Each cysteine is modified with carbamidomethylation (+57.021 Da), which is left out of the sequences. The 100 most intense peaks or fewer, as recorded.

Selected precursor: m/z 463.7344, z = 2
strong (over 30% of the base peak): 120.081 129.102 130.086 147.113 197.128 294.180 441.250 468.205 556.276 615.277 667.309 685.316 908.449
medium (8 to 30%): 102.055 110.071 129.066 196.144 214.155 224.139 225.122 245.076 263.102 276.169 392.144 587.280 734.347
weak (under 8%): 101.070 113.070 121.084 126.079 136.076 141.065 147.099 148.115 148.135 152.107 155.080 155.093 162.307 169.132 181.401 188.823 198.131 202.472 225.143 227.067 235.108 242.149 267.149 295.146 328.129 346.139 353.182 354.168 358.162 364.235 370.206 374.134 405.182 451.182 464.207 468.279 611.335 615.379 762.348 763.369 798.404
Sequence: QLEDFFK [confident]
Modified residues: none
Formula: C44H63N9O13
Calculated mass: 925.4545 Da
Precursor error: -0.3 ppm
Share of listed intensity explained: 71%
Bonds covered: 6 of 6
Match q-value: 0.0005
Marked peaks:
101.070	a1
102.055	immonium E
120.081	immonium F
121.084	immonium F 13C
129.102	y1-H2O
130.086	y1-NH3
147.113	y1
148.115	y1 13C
214.155	a2
224.139	b2-H2O
225.122	b2-NH3
225.143	b2-H2O 13C
227.067	int. ED-H2O
235.108	int. DF-CO
242.149	b2
245.076	int. ED
263.102	int. DF
267.149	int. FF-CO
276.169	y2-H2O
294.180	y2
295.146	int. FF
353.182	b3-H2O
354.168	b3-NH3
358.162	int. LED
374.134	int. EDF-H2O
392.144	int. EDF
441.250	y3
468.205	b4-H2O
556.276	y4
615.277	b5-H2O
667.309	y5-H2O
685.316	y5
762.348	b6-H2O
798.404	y6

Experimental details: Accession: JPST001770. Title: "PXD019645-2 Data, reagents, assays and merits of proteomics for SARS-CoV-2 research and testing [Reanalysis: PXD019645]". Digestion of the proteins employed trypsin. The mass spectrometer was Orbitrap Fusion Lumos.